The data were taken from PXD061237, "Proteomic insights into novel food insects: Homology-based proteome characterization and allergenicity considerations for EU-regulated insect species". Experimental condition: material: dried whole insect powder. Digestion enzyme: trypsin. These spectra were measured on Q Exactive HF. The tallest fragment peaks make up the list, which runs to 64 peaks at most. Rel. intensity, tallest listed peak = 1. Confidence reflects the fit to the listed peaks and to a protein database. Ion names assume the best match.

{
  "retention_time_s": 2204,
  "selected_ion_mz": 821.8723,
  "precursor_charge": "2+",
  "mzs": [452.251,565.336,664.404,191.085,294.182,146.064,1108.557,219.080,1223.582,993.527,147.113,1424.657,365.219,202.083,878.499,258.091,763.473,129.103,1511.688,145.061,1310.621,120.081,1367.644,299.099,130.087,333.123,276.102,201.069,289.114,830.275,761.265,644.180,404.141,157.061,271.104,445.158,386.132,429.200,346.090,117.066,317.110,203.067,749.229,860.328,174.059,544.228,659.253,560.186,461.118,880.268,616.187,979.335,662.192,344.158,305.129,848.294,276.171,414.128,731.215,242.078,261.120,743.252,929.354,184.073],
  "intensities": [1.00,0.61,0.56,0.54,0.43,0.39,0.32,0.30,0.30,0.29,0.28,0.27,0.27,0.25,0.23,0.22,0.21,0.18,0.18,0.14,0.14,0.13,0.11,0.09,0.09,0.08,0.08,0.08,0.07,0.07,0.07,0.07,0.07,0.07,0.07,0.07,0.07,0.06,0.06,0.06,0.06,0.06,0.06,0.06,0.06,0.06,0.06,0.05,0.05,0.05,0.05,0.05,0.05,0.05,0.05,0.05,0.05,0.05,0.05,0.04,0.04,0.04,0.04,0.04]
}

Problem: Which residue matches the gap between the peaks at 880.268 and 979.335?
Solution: Observed difference: 99.067. Matching residue: valine (V). Residue mass: 99.068.

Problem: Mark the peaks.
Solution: int SG-CO (117.066), imm(F) (120.081), y1-H2O (129.103), y1-NH3 (130.087), int SG (145.061), y1 (147.113), int SGG-H2O (184.073), a2 (191.085), b2-H2O (201.069), int SGG (202.083), int SD (203.067), b2 (219.080), b3-H2O (258.091), b3 (276.102), y2-H2O (276.171), int SGGS (289.114), y2 (294.182), a4 (305.129), int GGSD (317.110), b4 (333.123), int DDD (346.090), y3 (365.219), int DDVV (429.200), int DDDV (445.158), y4 (452.251), int DDDD (461.118), y5 (565.336), y6 (664.404), y7 (763.473), y8 (878.499), b9 (880.268), b10 (979.335), y9 (993.527), y10 (1108.557), y11 (1223.582), y12 (1310.621), y13 (1367.644), y14 (1424.657), y15 (1511.688)

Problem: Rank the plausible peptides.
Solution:
1. MSGGSDDDDVVISAFK 0.99

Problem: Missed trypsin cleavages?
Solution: The peptide contains none.

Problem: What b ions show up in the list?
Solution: b2, b3, b4, b9 and b10.

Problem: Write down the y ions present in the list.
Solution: y1, y2, y3, y4, y5, y6, y7, y8, y9, y10, y11, y12, y13, y14 and y15.

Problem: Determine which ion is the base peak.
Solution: At m/z 452.251: y4, corresponding to the last 4 residues (SAFK), charge 1+.